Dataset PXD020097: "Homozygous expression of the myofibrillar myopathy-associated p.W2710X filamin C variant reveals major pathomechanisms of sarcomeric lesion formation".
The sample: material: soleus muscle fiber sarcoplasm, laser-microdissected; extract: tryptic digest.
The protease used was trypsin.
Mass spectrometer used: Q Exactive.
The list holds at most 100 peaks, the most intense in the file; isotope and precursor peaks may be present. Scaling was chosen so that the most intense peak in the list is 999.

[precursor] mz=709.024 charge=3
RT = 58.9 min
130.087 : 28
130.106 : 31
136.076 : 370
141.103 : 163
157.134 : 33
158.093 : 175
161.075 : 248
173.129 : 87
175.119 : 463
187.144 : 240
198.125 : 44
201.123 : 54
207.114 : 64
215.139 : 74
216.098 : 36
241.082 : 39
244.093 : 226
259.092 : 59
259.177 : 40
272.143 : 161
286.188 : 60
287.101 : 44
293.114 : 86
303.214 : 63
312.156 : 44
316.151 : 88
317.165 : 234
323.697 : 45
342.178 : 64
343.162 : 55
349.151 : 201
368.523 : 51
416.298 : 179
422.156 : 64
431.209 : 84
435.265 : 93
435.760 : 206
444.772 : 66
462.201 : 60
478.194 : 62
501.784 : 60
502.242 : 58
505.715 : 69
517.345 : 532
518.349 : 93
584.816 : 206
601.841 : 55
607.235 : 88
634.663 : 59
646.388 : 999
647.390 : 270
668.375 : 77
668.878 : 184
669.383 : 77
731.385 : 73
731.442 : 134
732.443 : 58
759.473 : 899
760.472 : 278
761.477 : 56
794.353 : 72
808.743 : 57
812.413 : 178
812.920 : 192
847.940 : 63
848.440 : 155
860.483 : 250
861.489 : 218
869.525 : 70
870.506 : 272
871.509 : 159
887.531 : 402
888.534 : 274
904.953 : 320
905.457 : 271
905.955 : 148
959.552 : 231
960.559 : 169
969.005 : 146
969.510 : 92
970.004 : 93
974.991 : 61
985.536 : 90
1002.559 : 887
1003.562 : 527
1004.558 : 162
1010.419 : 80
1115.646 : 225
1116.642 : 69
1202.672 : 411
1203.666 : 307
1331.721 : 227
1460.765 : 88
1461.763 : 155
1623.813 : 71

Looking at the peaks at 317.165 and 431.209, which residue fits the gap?
The gap is 114.044, which matches asparagine (N), residue mass 114.043.

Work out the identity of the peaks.
136.076  immonium Y
158.093  y1-NH3
161.075  a1
173.129  int. SL-CO
175.119  y1
187.144  int. TL-CO
201.123  int. SL
215.139  int. TL
216.098  int. DQ-CO
241.082  int. EE-H2O
244.093  int. DQ
259.092  int. EE
259.177  y4(2+)
286.188  y2-NH3
293.114  int. YE
303.214  y2
316.151  int. SLD
317.165  b2
323.697  y5(2+)
349.151  int. NAY
416.298  y3
422.156  int. YEE
431.209  b3
435.265  y7-H2O(2+)
435.760  y7-NH3(2+)
462.201  b7(2+)
478.194  int. NAYE
501.784  y8(2+)
502.242  b4
505.715  b8(2+)
517.345  y4
518.349  y4 iso1
601.841  y10(2+)
646.388  y5
647.390  y5 iso1
759.473  y6
760.472  y6 iso1
761.477  y6 iso2
794.353  b6
812.413  y13(2+)
812.920  y13(2+) iso1
847.940  y14(2+)
869.525  y7-H2O
870.506  y7-NH3
871.509  y7-NH3 iso1
887.531  y7
888.534  y7 iso1
904.953  y15(2+)
905.457  y15(2+) iso1
905.955  y15(2+) iso2
969.005  y16(2+)
969.510  y16(2+) iso1
970.004  y16(2+) iso2
985.536  y8-NH3
1002.559  y8
1003.562  y8 iso1
1004.558  y8 iso2
1010.419  b8
1115.646  y9
1116.642  y9 iso1
1202.672  y10
1203.666  y10 iso1
1331.721  y11
1460.765  y12
1461.763  y12 iso1
1623.813  y13

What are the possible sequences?
(+57.02)-MKNAYEESLDQLETLKR - fairly confident

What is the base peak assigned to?
mz=646.388; ion=y5; description=the last 5 residues (ETLKR), charge 1+

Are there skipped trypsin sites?
2, on the C-terminal side of K2 and K16.

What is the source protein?
Myosin-2 (Myh2, G3UW82), residues 1491 to 1507.

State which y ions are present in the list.
y1, y2, y3, y4, y5, y6, y7, y8, y9, y10, y11, y12, y13, y14, y15 and y16.